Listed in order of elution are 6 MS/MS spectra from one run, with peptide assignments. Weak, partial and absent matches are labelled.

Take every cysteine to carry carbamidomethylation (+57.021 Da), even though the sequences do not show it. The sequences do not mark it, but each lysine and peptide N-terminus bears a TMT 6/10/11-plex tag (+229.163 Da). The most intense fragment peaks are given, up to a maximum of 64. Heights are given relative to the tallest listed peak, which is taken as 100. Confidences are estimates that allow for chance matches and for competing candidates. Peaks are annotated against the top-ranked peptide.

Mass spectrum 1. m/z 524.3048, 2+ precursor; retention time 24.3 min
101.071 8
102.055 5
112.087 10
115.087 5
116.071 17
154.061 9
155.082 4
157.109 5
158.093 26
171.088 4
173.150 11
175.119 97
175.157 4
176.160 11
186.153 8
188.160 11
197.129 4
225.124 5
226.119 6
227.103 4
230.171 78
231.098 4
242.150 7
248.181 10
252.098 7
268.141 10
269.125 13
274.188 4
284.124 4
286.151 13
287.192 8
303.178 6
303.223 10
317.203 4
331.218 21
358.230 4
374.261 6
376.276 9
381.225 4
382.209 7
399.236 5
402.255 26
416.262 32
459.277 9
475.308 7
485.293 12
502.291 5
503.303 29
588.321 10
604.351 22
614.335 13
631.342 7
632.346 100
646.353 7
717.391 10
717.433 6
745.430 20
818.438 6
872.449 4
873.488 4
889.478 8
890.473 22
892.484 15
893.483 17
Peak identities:
  101.07 immonium Q
  102.06 immonium E
  112.09 immonium R-NH3
  157.11 y(1)-H2O
  158.09 y(1)-NH3
  175.12 y(1)
  230.17 whole tag
  231.10 int. TE
  242.15 int. LQ
  286.15 y(2)-NH3
  303.18 y(2)
  303.22 a(1)
  331.22 b(1)
  374.26 a(2)
  399.24 y(3)-NH3
  402.26 b(2)
  416.26 y(3)
  475.31 a(3)
  485.29 b(3)-H2O
  503.30 b(3)
  604.35 a(4)
  614.34 b(4)-H2O
  632.35 b(4)
  646.35 y(5)
  717.39 y(6)
  717.43 a(5)
  745.43 b(5)
  873.49 b(6)
ID: TATELQR
Estimated probability: 0.80

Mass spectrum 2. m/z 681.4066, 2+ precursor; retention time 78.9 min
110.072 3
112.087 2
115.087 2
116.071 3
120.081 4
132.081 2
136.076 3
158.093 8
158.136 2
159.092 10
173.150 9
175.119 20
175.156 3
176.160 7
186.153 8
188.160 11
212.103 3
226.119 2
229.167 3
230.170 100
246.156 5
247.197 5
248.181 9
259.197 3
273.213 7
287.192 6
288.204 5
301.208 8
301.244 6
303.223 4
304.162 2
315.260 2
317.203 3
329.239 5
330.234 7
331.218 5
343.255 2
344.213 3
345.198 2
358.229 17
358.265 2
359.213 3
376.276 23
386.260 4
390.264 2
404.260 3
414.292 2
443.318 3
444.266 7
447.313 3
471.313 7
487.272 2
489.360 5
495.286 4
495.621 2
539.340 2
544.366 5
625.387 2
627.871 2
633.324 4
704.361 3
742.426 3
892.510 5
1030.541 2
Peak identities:
  230.17 whole tag
  301.24 a(1)
  329.24 b(1)
  358.27 y(1)-H2O
  376.28 y(1)
  444.27 b(2)
  489.36 y(2)
ID: VDAGTAEIK
Estimated probability: 0.45
Runners-up: GVSCAIPAK with an M+1 precursor 0.10

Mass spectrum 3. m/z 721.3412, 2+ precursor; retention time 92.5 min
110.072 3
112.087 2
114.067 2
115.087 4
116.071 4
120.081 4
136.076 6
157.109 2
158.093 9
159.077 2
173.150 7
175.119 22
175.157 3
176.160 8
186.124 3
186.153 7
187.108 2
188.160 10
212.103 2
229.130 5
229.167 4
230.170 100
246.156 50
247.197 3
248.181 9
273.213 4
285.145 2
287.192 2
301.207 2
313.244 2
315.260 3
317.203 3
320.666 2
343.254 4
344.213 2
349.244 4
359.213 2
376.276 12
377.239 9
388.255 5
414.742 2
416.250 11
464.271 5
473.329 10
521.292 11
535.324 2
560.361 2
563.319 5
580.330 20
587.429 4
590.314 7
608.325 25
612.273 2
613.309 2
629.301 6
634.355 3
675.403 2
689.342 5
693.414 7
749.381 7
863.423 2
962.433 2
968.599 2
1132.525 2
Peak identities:
  112.09 immonium R-NH3
  120.08 immonium F
  157.11 y(1)-H2O
  158.09 y(1)-NH3
  175.12 y(1)
  229.13 y(2)-NH3
  230.17 whole tag
  246.16 y(2)
  388.26 a(1)
  416.25 b(1)
  535.32 a(2)
  563.32 b(2)
  629.30 y(6)-CH4SO
  634.36 b(3)
  689.34 precursor-CH4SO^2
  749.38 b(4)
  863.42 b(5)
  962.43 y(9)-CH4SO
  1132.53 b(8)-CH4SO
ID: WFADNM(ox)ADAR
Estimated probability: 0.90
Mods: oxidation on M6
Molecular formula: C60[13C]4H93N16[15N]O19S
Intensity explained: 52%
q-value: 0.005

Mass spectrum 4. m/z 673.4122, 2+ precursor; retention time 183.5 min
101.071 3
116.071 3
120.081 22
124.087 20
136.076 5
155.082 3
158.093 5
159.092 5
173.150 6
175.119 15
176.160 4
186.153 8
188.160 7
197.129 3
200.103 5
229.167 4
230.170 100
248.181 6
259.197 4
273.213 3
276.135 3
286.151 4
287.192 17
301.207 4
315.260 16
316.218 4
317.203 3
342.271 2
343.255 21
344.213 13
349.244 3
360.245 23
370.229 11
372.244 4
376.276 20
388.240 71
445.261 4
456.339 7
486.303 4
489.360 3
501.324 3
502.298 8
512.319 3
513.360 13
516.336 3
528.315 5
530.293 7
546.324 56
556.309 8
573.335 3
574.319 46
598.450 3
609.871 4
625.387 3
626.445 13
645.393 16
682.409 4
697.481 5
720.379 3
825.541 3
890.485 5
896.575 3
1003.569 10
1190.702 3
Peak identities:
  101.07 immonium Q
  120.08 immonium F
  158.09 y(1)-NH3
  175.12 y(1)
  230.17 whole tag
  286.15 y(2)-NH3
  315.26 a(1)
  343.26 b(1)
  456.34 b(2)
  513.36 b(3)
  598.45 a(4)
  626.45 b(4)
  697.48 b(5)
  720.38 y(6)
  825.54 b(6)
  890.49 y(8)
  896.58 b(7)
  1003.57 y(9)
ID: ILGIAQAFQR
Estimated probability: 0.98
Mods: only the fixed ones
Molecular formula: C59[13C]4H105N16[15N]O15
Intensity explained: 36%
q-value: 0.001

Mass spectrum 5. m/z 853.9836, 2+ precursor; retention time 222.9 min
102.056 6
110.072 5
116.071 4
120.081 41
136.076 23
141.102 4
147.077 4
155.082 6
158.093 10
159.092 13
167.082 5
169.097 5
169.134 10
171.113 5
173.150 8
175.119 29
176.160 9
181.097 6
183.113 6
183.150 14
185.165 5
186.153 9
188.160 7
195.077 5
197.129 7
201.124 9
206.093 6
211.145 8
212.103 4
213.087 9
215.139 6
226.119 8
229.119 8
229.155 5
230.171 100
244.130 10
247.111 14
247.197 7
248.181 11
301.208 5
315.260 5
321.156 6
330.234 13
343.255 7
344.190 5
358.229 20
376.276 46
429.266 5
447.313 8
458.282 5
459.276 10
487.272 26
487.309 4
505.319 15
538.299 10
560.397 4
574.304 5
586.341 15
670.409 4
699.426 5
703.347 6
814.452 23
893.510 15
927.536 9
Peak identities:
  102.06 immonium E
  136.08 immonium Y
  158.09 y(1)-NH3
  175.12 y(1)
  230.17 whole tag
  321.16 y(2)-NH3
  330.23 a(1)
  358.23 b(1)
  459.28 a(2)
  487.27 b(2)
  538.30 y(4)
  586.34 b(3)
  699.43 b(4)
  814.45 b(5)
  893.51 y(7)
  927.54 b(6)
ID: QEVIDIIETVYR
Estimated probability: 0.90
Mods: only the fixed ones
Molecular formula: C74[13C]4H128N17[15N]O24
Intensity explained: 44%
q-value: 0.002
Taxon: Emiliania huxleyi

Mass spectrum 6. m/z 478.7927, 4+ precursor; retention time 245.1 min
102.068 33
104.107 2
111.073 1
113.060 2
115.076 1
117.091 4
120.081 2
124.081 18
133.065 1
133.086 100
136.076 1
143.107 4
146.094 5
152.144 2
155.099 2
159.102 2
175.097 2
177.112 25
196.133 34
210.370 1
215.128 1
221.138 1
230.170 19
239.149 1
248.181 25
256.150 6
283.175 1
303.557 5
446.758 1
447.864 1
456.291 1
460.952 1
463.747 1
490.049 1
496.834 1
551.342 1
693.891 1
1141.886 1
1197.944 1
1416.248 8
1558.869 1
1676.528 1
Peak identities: none made
ID: not identified

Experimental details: Species sampled: Emiliania huxleyi. Cleavage enzyme: trypsin. Spectra were acquired by HCD fragmentation; the instrument was Q Exactive HF.